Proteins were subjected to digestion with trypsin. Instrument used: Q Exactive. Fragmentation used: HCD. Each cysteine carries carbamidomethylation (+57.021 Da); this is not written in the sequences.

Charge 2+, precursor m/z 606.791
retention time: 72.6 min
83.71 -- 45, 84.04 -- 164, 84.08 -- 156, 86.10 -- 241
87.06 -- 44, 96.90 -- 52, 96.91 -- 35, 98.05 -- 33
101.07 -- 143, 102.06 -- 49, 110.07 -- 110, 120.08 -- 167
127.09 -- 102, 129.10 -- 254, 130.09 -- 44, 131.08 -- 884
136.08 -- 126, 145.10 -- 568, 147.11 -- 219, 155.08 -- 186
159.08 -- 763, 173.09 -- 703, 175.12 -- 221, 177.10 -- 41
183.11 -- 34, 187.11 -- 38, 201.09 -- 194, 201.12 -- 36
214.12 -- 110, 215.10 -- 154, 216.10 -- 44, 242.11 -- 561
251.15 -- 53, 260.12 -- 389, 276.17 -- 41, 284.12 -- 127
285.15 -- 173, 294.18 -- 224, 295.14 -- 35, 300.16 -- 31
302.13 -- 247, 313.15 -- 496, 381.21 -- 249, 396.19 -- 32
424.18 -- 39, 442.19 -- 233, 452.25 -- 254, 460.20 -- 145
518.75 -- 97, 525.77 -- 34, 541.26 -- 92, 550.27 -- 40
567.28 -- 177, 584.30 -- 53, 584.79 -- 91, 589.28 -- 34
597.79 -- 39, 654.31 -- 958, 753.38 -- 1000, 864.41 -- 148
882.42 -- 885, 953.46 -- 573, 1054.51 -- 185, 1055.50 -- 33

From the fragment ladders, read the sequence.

Precursor at m/z 606.791 and 2+, hence neutral mass 1211.567 Da.

Beginning at water plus a proton (19.018), read the y ions from the C-terminus:
y1 147.11: +128.09 = K
y2 294.18: +147.07 = F
y3 381.21: +87.03 = S
y4 452.25: +71.04 = A
y5 567.28: +115.03 = D
y6 654.31: +87.03 = S
y7 753.38: +99.07 = V
y8 882.42: +129.04 = E
y9 953.46: +71.04 = A
Gap between the last y ion and the whole peptide (MH+): 259.11 = a gap that could be C(+57.02) + V, or M + Q

The b ions, taken from the N-terminus, build up from a proton (1.007):
b2 159.08: +158.07 = a gap that could be A + S, or G + T
b3 260.12: +101.04 = T
b5 460.20: +200.08 = a gap that could be A + E

What the steps support is [158.07 Da]TAEVSDASFK; they leave the rest open.

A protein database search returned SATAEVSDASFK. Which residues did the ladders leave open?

Gap 158.07 -> SA (158.069)
The peptide's calculated mass is 1211.567 Da.

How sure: 0.99
Interpreted peaks: 84.04 -> immonium E-H2O; 84.08 -> immonium K-NH3; 102.06 -> immonium E; 120.08 -> immonium F; 129.10 -> y1-H2O; 130.09 -> y1-NH3; 131.08 -> a2; 145.10 -> internal AT-CO; 147.11 -> y1; 155.08 -> internal AT-H2O; 159.08 -> b2; 173.09 -> internal AT; 187.11 -> internal VS; 201.09 -> internal AE; 242.11 -> b3-H2O; 260.12 -> b3; 284.12 -> internal TAE-H2O; 294.18 -> y2; 300.16 -> internal AEV; 302.13 -> internal TAE; 313.15 -> b4-H2O; 381.21 -> y3; 442.19 -> b5-H2O; 452.25 -> y4; 460.20 -> b5; 518.75 -> y10-H2O^2+; 541.26 -> b6-H2O; 567.28 -> y5; 654.31 -> y6; 753.38 -> y7; 864.41 -> y8-H2O; 882.42 -> y8; 953.46 -> y9